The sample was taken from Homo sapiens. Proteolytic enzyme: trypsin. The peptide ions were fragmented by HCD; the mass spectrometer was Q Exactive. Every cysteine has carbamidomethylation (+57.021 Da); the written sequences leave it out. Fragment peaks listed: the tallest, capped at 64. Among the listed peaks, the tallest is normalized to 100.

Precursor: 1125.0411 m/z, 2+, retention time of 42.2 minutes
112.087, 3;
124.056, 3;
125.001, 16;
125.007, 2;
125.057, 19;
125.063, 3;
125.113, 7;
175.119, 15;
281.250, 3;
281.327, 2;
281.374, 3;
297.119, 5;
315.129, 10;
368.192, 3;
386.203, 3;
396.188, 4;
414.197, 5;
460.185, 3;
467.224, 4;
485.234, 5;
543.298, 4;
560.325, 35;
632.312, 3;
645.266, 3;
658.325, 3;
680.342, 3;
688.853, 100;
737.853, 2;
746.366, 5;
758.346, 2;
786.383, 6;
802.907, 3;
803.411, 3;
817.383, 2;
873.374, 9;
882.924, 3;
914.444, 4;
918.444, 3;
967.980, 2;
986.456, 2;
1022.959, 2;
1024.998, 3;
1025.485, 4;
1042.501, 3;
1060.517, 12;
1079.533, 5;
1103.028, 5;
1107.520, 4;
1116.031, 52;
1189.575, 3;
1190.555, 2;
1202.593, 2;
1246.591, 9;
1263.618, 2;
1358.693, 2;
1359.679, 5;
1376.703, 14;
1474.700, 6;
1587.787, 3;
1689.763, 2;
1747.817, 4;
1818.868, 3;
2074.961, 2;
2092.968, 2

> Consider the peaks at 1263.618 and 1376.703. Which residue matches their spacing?
The two peaks differ by 113.085; this matches leucine or isoleucine (L/I), residue mass 113.084.

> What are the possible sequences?
1. EANVACLDLGFQQGADTQRR	99%

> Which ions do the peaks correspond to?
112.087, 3 [imm(R-NH3)];
124.056, 3 [none];
125.001, 16 [none];
125.007, 2 [none];
125.057, 19 [none];
125.063, 3 [none];
125.113, 7 [none];
175.119, 15 [y1];
281.250, 3 [none];
281.327, 2 [none];
281.374, 3 [none];
297.119, 5 [b3-H2O];
315.129, 10 [b3];
368.192, 3 [none];
386.203, 3 [a4];
396.188, 4 [b4-H2O];
414.197, 5 [b4];
460.185, 3 [int. ACLD];
467.224, 4 [b5-H2O];
485.234, 5 [b5];
543.298, 4 [y4-NH3];
560.325, 35 [y4];
632.312, 3 [y11^2+];
645.266, 3 [b6];
658.325, 3 [y5-NH3];
680.342, 3 [y12-NH3^2+];
688.853, 100 [y12^2+];
737.853, 2 [y13-NH3^2+];
746.366, 5 [y13^2+];
758.346, 2 [b7];
786.383, 6 [y7-NH3];
802.907, 3 [y14^2+];
803.411, 3 [y7];
817.383, 2 [none];
873.374, 9 [b8];
882.924, 3 [y15^2+];
914.444, 4 [y8-NH3];
918.444, 3 [y16^2+];
967.980, 2 [y17^2+];
986.456, 2 [b9];
1022.959, 2 [none];
1024.998, 3 [y18^2+];
1025.485, 4 [none];
1042.501, 3 [y9-NH3];
1060.517, 12 [y19^2+];
1079.533, 5 [none];
1103.028, 5 [none];
1107.520, 4 [none];
1116.031, 52 [prec-H2O^2+];
1189.575, 3 [y10-NH3];
1190.555, 2 [b11];
1202.593, 2 [none];
1246.591, 9 [y11-NH3];
1263.618, 2 [y11];
1358.693, 2 [y12-H2O];
1359.679, 5 [y12-NH3];
1376.703, 14 [y12];
1474.700, 6 [y13-NH3];
1587.787, 3 [y14-NH3];
1689.763, 2 [b16];
1747.817, 4 [y15-NH3];
1818.868, 3 [y16-NH3];
2074.961, 2 [b19];
2092.968, 2 [none]

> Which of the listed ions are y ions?
y1, y4, y7, y11, y12, y13, y14, y15, y16, y17, y18 and y19.

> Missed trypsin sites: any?
1; cleavage was missed after R19.

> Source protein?
Complement factor I (CFI, P05156), residues 149 to 168.